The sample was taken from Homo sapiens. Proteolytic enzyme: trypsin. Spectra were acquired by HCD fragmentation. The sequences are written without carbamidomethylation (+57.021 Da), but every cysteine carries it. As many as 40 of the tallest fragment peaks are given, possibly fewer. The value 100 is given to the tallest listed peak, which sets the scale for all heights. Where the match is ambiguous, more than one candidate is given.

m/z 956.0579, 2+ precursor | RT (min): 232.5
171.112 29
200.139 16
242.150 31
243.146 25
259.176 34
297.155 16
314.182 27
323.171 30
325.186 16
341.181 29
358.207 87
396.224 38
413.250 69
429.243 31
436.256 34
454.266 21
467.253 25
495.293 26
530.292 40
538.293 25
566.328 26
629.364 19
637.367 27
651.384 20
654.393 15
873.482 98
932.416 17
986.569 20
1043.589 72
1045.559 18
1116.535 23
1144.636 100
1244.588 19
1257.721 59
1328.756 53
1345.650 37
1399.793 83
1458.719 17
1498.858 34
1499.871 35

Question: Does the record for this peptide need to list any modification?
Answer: Yes, this peptide has carbamylation on K4.

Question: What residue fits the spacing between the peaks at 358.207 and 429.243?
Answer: A residue mass of 71.037, that of alanine (A), matches the observed gap of 71.036.

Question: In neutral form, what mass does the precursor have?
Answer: Neutral mass = 2 × (m/z − 1.00728) = 1910.101 Da.

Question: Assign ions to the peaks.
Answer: b2 (171.112), b3 (242.150), y2-18 (243.146), internal AAK(+43.01) (314.182), y3-17 (341.181), y3 (358.207), b4-17 (396.224), b4 (413.250), y4 (429.243), b5-17 (495.293), y5 (530.292), b6-17 (566.328), y6 (629.364), b7-17 (637.367), b7 (654.393), y8 (873.482), y9 (986.569), y10 (1043.589), y11 (1144.636), y12 (1257.721), y13 (1328.756), y14 (1399.793), y15 (1498.858), y15 iso1 (1499.871)

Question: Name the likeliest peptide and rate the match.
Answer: VAAK(+43.01)VAALTGLPFVTAPNK (prob. 98%)

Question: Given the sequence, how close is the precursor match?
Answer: Taking 956.0567 as the calculated m/z, the error equals +1.2 ppm.

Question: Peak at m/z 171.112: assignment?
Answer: m/z 171.112 is labelled b2, which refers to the first 2 residues (VA), charge 1+.